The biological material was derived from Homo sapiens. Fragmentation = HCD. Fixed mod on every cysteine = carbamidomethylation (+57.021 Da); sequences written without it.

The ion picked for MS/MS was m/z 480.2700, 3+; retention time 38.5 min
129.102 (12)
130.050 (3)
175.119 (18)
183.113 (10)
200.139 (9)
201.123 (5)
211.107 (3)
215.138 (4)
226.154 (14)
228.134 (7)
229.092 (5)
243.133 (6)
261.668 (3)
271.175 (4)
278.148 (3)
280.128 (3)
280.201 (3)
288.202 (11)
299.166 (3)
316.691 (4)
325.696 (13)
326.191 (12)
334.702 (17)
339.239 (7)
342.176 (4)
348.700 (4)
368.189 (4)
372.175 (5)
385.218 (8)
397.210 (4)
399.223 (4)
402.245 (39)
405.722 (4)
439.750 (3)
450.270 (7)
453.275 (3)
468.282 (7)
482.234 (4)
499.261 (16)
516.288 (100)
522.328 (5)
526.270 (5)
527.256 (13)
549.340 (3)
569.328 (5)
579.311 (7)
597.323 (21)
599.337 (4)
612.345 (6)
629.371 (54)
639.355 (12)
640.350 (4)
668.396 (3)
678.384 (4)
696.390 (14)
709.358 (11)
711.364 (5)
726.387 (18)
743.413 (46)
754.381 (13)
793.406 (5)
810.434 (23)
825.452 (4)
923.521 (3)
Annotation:
y1 +R	175.12
y2 +I	288.20
y3 +N	402.25
y4 +N	516.29
y5 +L	629.37
y6 +N	743.41
b2 +PK	226.15
b3 +L	339.24
b4 +E	468.28
b5 +E	597.32
b5 2+	299.17
b6 +V	696.39
b6 2+	348.70
b7 +N	810.43
b7 2+	405.72
b8 +L	923.52
y2-NH3	271.18
y3-NH3	385.22
y4-NH3	499.26
y5-NH3	612.35
y6-NH3	726.39
y7-NH3	825.45
b4-H2O	450.27
b5-H2O	579.31
b6-H2O	678.38
b7-NH3	793.41
b7-NH3 2+	397.21
a5	569.33
a6	668.40
int NL-CO	200.14
int LE-CO	215.14
int NL	228.13
int NN	229.09
int LE	243.13
int NLN	342.18
int LEE	372.18
Ranked matches:
- PKLEEVNLNNIR [confident]
Theoretical neutral mass: 1437.7940 Da
Precursor error: -4.0 ppm
Intensity explained: 73%
Bond coverage: 10 of 11
Species: Homo sapiens
Observed mass: 1437.788 Da
Stretches of unproven order: P1-K2